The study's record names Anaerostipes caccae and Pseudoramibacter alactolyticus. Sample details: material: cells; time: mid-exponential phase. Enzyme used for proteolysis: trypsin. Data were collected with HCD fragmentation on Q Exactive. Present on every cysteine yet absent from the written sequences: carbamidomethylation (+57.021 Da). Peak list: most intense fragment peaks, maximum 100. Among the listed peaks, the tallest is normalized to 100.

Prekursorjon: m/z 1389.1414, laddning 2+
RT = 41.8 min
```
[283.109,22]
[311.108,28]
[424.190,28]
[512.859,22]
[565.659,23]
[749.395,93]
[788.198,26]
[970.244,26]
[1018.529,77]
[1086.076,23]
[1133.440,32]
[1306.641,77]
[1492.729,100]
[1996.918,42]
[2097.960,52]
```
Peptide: M(ox)YIANATGCSSIWGGSSPATPYTVNR
Est. probability: 90%
PTMs: oxidation on M1; Share of listed intensity explained: 77%; Backbone bonds with an ion: 8 of 25; From protein: Pyruvate:ferredoxin oxidoreductase (nifJ, B0MBA7); Organism: Anaerostipes caccae; Observed mass: 2776.268 Da
Peak annotations: 749.395 y6, 1018.529 y9, 1306.641 y13, 1492.729 y14, 1996.918 y19, 2097.960 y20, 311.108 b2, 424.190 b3, 283.109 a2